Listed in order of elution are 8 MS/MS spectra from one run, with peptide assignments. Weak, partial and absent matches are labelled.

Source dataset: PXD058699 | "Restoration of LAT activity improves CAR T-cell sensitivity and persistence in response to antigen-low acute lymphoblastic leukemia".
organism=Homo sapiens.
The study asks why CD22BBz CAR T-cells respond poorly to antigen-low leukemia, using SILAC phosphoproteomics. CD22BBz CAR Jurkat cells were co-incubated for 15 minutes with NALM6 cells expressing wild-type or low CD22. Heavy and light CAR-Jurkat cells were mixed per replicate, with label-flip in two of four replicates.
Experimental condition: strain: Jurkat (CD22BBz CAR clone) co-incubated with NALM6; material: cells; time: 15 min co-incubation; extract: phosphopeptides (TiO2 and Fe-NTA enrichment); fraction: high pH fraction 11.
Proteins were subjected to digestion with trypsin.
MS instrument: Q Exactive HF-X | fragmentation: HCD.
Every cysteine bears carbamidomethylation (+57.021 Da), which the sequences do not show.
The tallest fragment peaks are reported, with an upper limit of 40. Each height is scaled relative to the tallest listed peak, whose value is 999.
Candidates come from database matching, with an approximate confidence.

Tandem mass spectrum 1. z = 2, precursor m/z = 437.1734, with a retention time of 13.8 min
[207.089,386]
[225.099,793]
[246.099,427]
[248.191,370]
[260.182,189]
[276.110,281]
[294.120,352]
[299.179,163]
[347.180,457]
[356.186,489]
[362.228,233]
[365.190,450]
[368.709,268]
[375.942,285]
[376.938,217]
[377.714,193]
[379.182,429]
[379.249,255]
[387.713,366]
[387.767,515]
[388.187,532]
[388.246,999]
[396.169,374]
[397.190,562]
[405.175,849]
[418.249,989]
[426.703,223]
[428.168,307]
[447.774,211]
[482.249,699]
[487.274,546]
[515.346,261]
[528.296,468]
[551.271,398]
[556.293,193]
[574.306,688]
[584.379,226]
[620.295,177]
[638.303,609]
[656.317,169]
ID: HSS[+79.9663]PM[+15.9949]GR[+6.0201] (0.99)
Calculated monoisotopic mass: 872.3307 Da
Intensity explained: 36%
Measured neutral mass: 872.332 Da
Assigned peaks:
[207.089,386] [b2-H2O]
[225.099,793] [b2]
[246.099,427] [?]
[248.191,370] [?]
[260.182,189] [?]
[276.110,281] [?]
[294.120,352] [b3-H3PO4]
[299.179,163] [?]
[347.180,457] [?]
[356.186,489] [?]
[362.228,233] [?]
[365.190,450] [?]
[368.709,268] [?]
[375.942,285] [?]
[376.938,217] [?]
[377.714,193] [?]
[379.182,429] [?]
[379.249,255] [?]
[387.713,366] [?]
[387.767,515] [?]
[388.187,532] [p-H3PO4^2+]
[388.246,999] [?]
[396.169,374] [?]
[397.190,562] [?]
[405.175,849] [p-CH4SO^2+]
[418.249,989] [y4-CH4SO]
[426.703,223] [?]
[428.168,307] [p-H2O^2+]
[447.774,211] [?]
[482.249,699] [y4]
[487.274,546] [?]
[515.346,261] [?]
[528.296,468] [?]
[551.271,398] [y5-H3PO4]
[556.293,193] [?]
[574.306,688] [?]
[584.379,226] [?]
[620.295,177] [?]
[638.303,609] [y6-H3PO4]
[656.317,169] [?]

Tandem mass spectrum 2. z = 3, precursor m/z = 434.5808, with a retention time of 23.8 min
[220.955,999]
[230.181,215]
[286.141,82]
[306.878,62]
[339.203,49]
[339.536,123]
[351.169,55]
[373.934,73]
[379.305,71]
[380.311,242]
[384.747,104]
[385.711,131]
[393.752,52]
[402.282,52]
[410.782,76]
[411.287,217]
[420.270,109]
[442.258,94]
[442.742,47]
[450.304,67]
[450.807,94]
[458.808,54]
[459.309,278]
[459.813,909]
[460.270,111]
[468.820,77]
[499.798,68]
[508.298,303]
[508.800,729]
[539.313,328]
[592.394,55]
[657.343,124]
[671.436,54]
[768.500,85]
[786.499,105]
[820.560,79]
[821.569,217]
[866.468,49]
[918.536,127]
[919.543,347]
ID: GEVPPK[+4.0251]ET[+79.9663]PK[+4.0251]K[+4.0251] (0.75)
Measured neutral mass: 1300.721 Da
Assigned peaks:
[220.955,999] [?]
[230.181,215] [PK[+4.0251] internal]
[286.141,82] [b3]
[306.878,62] [?]
[339.203,49] [?]
[339.536,123] [y8^3+]
[351.169,55] [?]
[373.934,73] [?]
[379.305,71] [?]
[380.311,242] [y3]
[384.747,104] [?]
[385.711,131] [?]
[393.752,52] [?]
[402.282,52] [?]
[410.782,76] [?]
[411.287,217] [y7-H3PO4^2+]
[420.270,109] [?]
[442.258,94] [?]
[442.742,47] [?]
[450.304,67] [?]
[450.807,94] [?]
[458.808,54] [?]
[459.309,278] [?]
[459.813,909] [y8-H3PO4^2+]
[460.270,111] [y7^2+]
[468.820,77] [?]
[499.798,68] [y8-H2O^2+]
[508.298,303] [?]
[508.800,729] [y8^2+]
[539.313,328] [?]
[592.394,55] [y5-H3PO4]
[657.343,124] [?]
[671.436,54] [?]
[768.500,85] [?]
[786.499,105] [?]
[820.560,79] [?]
[821.569,217] [y7-H3PO4]
[866.468,49] [?]
[918.536,127] [?]
[919.543,347] [y7]

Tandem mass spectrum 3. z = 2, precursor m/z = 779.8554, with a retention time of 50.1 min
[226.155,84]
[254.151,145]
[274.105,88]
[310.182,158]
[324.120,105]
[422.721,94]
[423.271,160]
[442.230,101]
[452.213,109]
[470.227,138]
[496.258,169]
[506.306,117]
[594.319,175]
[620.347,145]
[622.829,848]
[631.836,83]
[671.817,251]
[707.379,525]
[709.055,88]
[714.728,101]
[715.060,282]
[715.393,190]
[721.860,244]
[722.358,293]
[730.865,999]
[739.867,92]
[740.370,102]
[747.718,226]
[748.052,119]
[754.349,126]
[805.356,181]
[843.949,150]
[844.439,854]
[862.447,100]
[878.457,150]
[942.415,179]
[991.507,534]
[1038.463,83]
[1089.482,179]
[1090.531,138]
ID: TDGPVFHSNT[+79.9663]LER[+6.0201] (0.95)
Calculated monoisotopic mass: 1557.6920 Da
Intensity explained: 71%
Measured neutral mass: 1557.696 Da
Assigned peaks:
[226.155,84] [?]
[254.151,145] [GPV internal]
[274.105,88] [b3]
[310.182,158] [y2]
[324.120,105] [?]
[422.721,94] [y7-H3PO4^2+]
[423.271,160] [y3]
[442.230,101] [a5]
[452.213,109] [b5-H2O]
[470.227,138] [b5]
[496.258,169] [y8-H3PO4^2+]
[506.306,117] [y4-H3PO4]
[594.319,175] [y10-H3PO4^2+]
[620.347,145] [y5-H3PO4]
[622.829,848] [y11-H3PO4^2+]
[631.836,83] [?]
[671.817,251] [y11^2+]
[707.379,525] [y6-H3PO4]
[709.055,88] [?]
[714.728,101] [?]
[715.060,282] [?]
[715.393,190] [?]
[721.860,244] [?]
[722.358,293] [?]
[730.865,999] [p-H3PO4^2+]
[739.867,92] [?]
[740.370,102] [?]
[747.718,226] [?]
[748.052,119] [?]
[754.349,126] [b7]
[805.356,181] [y6]
[843.949,150] [?]
[844.439,854] [y7-H3PO4]
[862.447,100] [?]
[878.457,150] [?]
[942.415,179] [y7]
[991.507,534] [y8-H3PO4]
[1038.463,83] [b10-H3PO4]
[1089.482,179] [y8]
[1090.531,138] [?]

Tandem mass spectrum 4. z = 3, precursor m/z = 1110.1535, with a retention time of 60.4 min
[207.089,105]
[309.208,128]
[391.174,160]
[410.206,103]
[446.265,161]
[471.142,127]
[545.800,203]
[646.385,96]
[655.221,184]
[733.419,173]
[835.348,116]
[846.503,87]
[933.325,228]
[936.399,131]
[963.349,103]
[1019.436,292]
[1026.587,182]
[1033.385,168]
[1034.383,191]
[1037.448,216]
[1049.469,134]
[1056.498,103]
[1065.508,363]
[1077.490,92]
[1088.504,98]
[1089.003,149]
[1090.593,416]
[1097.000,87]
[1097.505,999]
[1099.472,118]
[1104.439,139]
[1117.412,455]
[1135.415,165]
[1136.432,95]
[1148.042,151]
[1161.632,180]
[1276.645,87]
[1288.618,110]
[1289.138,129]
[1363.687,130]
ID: SPHS[+79.9663]PS[+79.9663]PIATPPSQSSSCSDAPM[+15.9949]LSTVHSAK[+4.0251] (0.75); alternatively S[+79.9663]PHSPS[+79.9663]PIATPPSQSSSCSDAPM[+15.9949]LSTVHSAK[+4.0251] (0.10)
The site of the modification is ambiguous.
Measured neutral mass: 3327.439 Da
Assigned peaks (top candidate):
[207.089,105] [?]
[309.208,128] [y3]
[391.174,160] [b4-H3PO4]
[410.206,103] [PPSQ internal]
[446.265,161] [y4]
[471.142,127] [b4-H2O]
[545.800,203] [y10^2+]
[646.385,96] [y6]
[655.221,184] [b6-H3PO4]
[733.419,173] [y7]
[835.348,116] [?]
[846.503,87] [y8]
[933.325,228] [?]
[936.399,131] [b9-H3PO4]
[963.349,103] [b8]
[1019.436,292] [?]
[1026.587,182] [y10-CH4SO]
[1033.385,168] [?]
[1034.383,191] [b9]
[1037.448,216] [b10-H3PO4]
[1049.469,134] [?]
[1056.498,103] [?]
[1065.508,363] [y21-CH4SO^2+]
[1077.490,92] [p-H3PO4^3+]
[1088.504,98] [y21-H2O^2+]
[1089.003,149] [y21-NH3^2+]
[1090.593,416] [y10]
[1097.000,87] [?]
[1097.505,999] [y21^2+]
[1099.472,118] [?]
[1104.439,139] [?]
[1117.412,455] [b10-H2O]
[1135.415,165] [b10]
[1136.432,95] [?]
[1148.042,151] [y22^2+]
[1161.632,180] [y11]
[1276.645,87] [y12]
[1288.618,110] [y25^2+]
[1289.138,129] [?]
[1363.687,130] [y13]

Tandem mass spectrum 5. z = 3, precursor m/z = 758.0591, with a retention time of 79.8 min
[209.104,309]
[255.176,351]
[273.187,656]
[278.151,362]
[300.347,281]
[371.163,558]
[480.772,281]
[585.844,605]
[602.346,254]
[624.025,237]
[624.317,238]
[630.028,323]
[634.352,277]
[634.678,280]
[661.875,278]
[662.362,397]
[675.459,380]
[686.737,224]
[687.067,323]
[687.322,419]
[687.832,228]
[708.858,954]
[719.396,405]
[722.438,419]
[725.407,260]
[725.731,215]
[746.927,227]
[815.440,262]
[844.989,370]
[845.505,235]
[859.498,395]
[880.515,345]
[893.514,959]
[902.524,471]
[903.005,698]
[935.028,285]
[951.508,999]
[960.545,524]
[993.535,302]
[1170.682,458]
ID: GK[+4.0251]T[+79.9663]PPVAVTS[+79.9663]PITHTAQSALK[+4.0251] (0.65); alternatively GK[+4.0251]T[+79.9663]PPVAVT[+79.9663]SPITHTAQSALK[+4.0251] (0.25)
The site of the modification is ambiguous.
Measured neutral mass: 2271.155 Da
Assigned peaks (top candidate):
[209.104,309] [?]
[255.176,351] [?]
[273.187,656] [b3-H3PO4]
[278.151,362] [?]
[300.347,281] [?]
[371.163,558] [b3]
[480.772,281] [y9^2+]
[585.844,605] [y11^2+]
[602.346,254] [?]
[624.025,237] [?]
[624.317,238] [?]
[630.028,323] [?]
[634.352,277] [?]
[634.678,280] [y18^3+]
[661.875,278] [?]
[662.362,397] [?]
[675.459,380] [?]
[686.737,224] [?]
[687.067,323] [?]
[687.322,419] [?]
[687.832,228] [?]
[708.858,954] [?]
[719.396,405] [?]
[722.438,419] [y7]
[725.407,260] [p-H3PO4^3+]
[725.731,215] [?]
[746.927,227] [?]
[815.440,262] [?]
[844.989,370] [?]
[845.505,235] [?]
[859.498,395] [y8]
[880.515,345] [?]
[893.514,959] [?]
[902.524,471] [y18-H3PO4^2+]
[903.005,698] [?]
[935.028,285] [?]
[951.508,999] [y18^2+]
[960.545,524] [y9]
[993.535,302] [?]
[1170.682,458] [y11]

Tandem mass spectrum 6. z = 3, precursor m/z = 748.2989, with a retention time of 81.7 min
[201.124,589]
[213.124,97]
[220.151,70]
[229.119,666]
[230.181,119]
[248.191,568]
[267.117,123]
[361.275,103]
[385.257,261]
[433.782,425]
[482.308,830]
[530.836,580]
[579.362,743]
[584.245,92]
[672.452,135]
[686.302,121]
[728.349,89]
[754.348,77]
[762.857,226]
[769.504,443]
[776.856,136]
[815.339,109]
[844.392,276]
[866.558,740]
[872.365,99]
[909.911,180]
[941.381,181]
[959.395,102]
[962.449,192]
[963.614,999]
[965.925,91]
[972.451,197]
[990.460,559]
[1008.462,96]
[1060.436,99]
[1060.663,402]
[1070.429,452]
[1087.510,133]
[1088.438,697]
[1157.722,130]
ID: VEMYS[+79.9663]GS[+79.9663]DDDDDFNK[+4.0251]LPK[+4.0251] (0.50); alternatively VEMY[+79.9663]SGS[+79.9663]DDDDDFNK[+4.0251]LPK[+4.0251] (0.10)
The site of the modification is ambiguous.
Measured neutral mass: 2241.875 Da
Assigned peaks (top candidate):
[201.124,589] [a2]
[213.124,97] [?]
[220.151,70] [?]
[229.119,666] [b2]
[230.181,119] [y2-H2O]
[248.191,568] [y2]
[267.117,123] [?]
[361.275,103] [y3]
[385.257,261] [?]
[433.782,425] [?]
[482.308,830] [?]
[530.836,580] [?]
[579.362,743] [?]
[584.245,92] [?]
[672.452,135] [?]
[686.302,121] [?]
[728.349,89] [y13-H3PO4^2+]
[754.348,77] [?]
[762.857,226] [?]
[769.504,443] [?]
[776.856,136] [?]
[815.339,109] [?]
[844.392,276] [?]
[866.558,740] [?]
[872.365,99] [?]
[909.911,180] [?]
[941.381,181] [?]
[959.395,102] [?]
[962.449,192] [?]
[963.614,999] [?]
[965.925,91] [?]
[972.451,197] [?]
[990.460,559] [?]
[1008.462,96] [?]
[1060.436,99] [?]
[1060.663,402] [?]
[1070.429,452] [?]
[1087.510,133] [?]
[1088.438,697] [?]
[1157.722,130] [?]

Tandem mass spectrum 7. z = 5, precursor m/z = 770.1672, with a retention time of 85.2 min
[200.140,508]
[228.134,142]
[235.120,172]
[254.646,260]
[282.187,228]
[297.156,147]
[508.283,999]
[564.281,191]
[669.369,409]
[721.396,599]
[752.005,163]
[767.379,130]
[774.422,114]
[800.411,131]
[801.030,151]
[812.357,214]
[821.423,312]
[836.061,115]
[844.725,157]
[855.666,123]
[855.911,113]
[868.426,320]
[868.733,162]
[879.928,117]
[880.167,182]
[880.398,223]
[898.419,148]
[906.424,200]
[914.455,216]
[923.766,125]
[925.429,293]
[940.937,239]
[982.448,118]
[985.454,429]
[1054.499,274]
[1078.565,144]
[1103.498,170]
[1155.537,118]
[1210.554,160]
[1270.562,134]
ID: NIS[+79.9663]AGSLGSLLGHHHGQGAESDPHVTEPLM[+15.9949]GGVPETR[+6.0201] (0.20); alternatively NISAGS[+79.9663]LGSLLGHHHGQGAESDPHVTEPLM[+15.9949]GGVPETR[+6.0201] (0.15); alternatively NISAGSLGS[+79.9663]LLGHHHGQGAESDPHVTEPLM[+15.9949]GGVPETR[+6.0201] (0.10); alternatively NISAGSLGSLLGHHHGQGAES[+79.9663]DPHVTEPLM[+15.9949]GGVPETR[+6.0201] (0.10)
The site of the modification is ambiguous.
Measured neutral mass: 3845.800 Da
Assigned peaks (top candidate):
[200.140,508] [a2]
[228.134,142] [b2]
[235.120,172] [PH internal]
[254.646,260] [y4^2+]
[282.187,228] [y2]
[297.156,147] [b3-H3PO4]
[508.283,999] [y4]
[564.281,191] [PHVTE internal]
[669.369,409] [?]
[721.396,599] [y7]
[752.005,163] [?]
[767.379,130] [?]
[774.422,114] [?]
[800.411,131] [?]
[801.030,151] [?]
[812.357,214] [?]
[821.423,312] [y15^2+]
[836.061,115] [?]
[844.725,157] [?]
[855.666,123] [?]
[855.911,113] [?]
[868.426,320] [y8]
[868.733,162] [?]
[879.928,117] [?]
[880.167,182] [?]
[880.398,223] [?]
[898.419,148] [?]
[906.424,200] [?]
[914.455,216] [?]
[923.766,125] [?]
[925.429,293] [?]
[940.937,239] [?]
[982.448,118] [?]
[985.454,429] [?]
[1054.499,274] [b22-H3PO4^2+]
[1078.565,144] [y10]
[1103.498,170] [b22^2+]
[1155.537,118] [?]
[1210.554,160] [?]
[1270.562,134] [?]

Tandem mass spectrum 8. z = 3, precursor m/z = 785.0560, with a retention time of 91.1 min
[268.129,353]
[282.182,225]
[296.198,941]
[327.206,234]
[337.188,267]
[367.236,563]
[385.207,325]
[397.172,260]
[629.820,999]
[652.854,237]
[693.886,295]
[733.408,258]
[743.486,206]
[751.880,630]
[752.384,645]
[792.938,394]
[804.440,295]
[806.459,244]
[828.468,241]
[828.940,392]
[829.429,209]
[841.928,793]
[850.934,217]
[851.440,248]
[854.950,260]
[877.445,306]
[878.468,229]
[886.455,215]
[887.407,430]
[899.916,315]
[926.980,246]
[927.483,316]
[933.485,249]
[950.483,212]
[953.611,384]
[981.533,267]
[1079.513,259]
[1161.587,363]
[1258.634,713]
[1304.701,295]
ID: TSPVVAPTS[+79.9663]EPSS[+79.9663]PLHTQLLK[+4.0251] (0.70); alternatively TSPVVAPTS[+79.9663]EPS[+79.9663]SPLHTQLLK[+4.0251] (0.10)
The site of the modification is ambiguous.
Measured neutral mass: 2352.146 Da
Assigned peaks (top candidate):
[268.129,353] [b3-H2O]
[282.182,225] [?]
[296.198,941] [PVV internal]
[327.206,234] [?]
[337.188,267] [?]
[367.236,563] [PVVA internal]
[385.207,325] [b4]
[397.172,260] [?]
[629.820,999] [?]
[652.854,237] [y11^2+]
[693.886,295] [?]
[733.408,258] [?]
[743.486,206] [?]
[751.880,630] [y13-H3PO4^2+]
[752.384,645] [p-H3PO4^3+]
[792.938,394] [?]
[804.440,295] [?]
[806.459,244] [?]
[828.468,241] [?]
[828.940,392] [?]
[829.429,209] [?]
[841.928,793] [?]
[850.934,217] [y15-H3PO4^2+]
[851.440,248] [y15-H3PO4^2+ iso1]
[854.950,260] [?]
[877.445,306] [?]
[878.468,229] [?]
[886.455,215] [y16-H3PO4^2+]
[887.407,430] [?]
[899.916,315] [y15^2+]
[926.980,246] [?]
[927.483,316] [?]
[933.485,249] [?]
[950.483,212] [?]
[953.611,384] [y8]
[981.533,267] [?]
[1079.513,259] [?]
[1161.587,363] [?]
[1258.634,713] [?]
[1304.701,295] [y11]